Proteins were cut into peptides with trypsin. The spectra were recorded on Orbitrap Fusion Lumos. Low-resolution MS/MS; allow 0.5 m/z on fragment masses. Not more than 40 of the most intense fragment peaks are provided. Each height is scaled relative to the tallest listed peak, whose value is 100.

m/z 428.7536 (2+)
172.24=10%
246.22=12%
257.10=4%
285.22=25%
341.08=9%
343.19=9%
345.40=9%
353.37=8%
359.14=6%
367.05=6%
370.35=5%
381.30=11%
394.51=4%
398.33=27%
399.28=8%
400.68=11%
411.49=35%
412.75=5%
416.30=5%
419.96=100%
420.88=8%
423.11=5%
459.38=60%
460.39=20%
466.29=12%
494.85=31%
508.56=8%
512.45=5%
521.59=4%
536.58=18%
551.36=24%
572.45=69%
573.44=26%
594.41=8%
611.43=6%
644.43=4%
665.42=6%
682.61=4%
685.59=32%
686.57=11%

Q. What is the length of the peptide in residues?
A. 8 residues in total.

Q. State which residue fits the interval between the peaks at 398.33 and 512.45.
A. Observed difference: 114.12. Matching residue: asparagine (N). Residue mass: 114.04.

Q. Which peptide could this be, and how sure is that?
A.
- GNLLNVAR, probability 99%

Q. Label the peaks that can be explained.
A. 172.24 b2, 246.22 y2, 285.22 b3, 345.40 y3, 370.35 a4, 381.30 b4-NH3, 398.33 b4, 399.28 b4 iso1, 419.96 p-H2O++, 459.38 y4, 460.39 y4 iso1, 512.45 b5, 572.45 y5, 573.44 y5 iso1, 594.41 b6-NH3, 611.43 b6, 665.42 b7-NH3, 682.61 b7, 685.59 y6, 686.57 y6 iso1

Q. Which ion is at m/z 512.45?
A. m/z 512.45 = b5; the first 5 residues (GNLLN), charge 1+.

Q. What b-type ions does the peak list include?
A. b2, b3, b4, b5, b6 and b7.